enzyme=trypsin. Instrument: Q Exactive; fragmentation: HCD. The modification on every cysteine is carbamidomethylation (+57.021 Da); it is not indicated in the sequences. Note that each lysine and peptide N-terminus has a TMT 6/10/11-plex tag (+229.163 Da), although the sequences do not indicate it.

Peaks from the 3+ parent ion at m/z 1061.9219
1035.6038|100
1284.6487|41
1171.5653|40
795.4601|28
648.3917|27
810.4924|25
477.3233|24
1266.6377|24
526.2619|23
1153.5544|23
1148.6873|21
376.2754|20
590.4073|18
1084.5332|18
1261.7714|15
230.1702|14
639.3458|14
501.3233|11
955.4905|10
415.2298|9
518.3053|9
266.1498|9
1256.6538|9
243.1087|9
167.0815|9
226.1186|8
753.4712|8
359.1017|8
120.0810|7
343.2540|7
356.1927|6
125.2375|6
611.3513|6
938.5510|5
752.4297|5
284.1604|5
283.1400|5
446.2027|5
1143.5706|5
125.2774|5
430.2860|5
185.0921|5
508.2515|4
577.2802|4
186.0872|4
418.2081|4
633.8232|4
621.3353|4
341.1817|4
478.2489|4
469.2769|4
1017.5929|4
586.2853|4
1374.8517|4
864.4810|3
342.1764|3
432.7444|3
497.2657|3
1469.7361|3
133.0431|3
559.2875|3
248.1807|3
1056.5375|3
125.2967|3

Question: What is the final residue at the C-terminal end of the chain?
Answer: The residue is lysine (K).

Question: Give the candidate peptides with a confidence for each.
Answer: ISAFFCESLPSVGGQIILPQGYLTK
Assignment confidence: 0.99

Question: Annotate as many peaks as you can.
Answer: 120.08 imm. F | 133.04 imm. C(cam) | 167.08 int(PS-H2O) | 185.09 int(PS) | 186.09 int(GQ) | 226.12 int(PQ) | 230.17 whole tag | 243.11 int(GGQ) | 266.15 int(PSV-H2O) | 283.14 int(PQG) | 284.16 int(PSV) | 341.18 int(PSVG) | 342.18 int(VGGQ) | 343.25 b1 | 356.19 int(GGQI) | 376.28 y1 | 430.29 b2 | 446.20 int(PQGY) | 477.32 y2 | 501.32 b3 | 518.31 y7++ | 526.26 int(PSVGGQ) | 559.29 int(PQGYL) | 590.41 y3 | 648.39 b4 | 753.47 y4 | 795.46 b5 | 810.49 y5 | 938.55 y6 | 955.49 b6 | 1017.59 y7-H2O | 1035.60 y7 | 1056.54 a7 | 1084.53 b7 | 1143.57 a8 | 1148.69 y8 | 1153.55 b8-H2O | 1171.57 b8 | 1256.65 a9 | 1261.77 y9 | 1266.64 b9-H2O | 1284.65 b9 | 1374.85 y10

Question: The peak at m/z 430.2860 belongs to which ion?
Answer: At m/z 430.2860 the ion is b2, which denotes the first 2 residues (IS), charge 1+.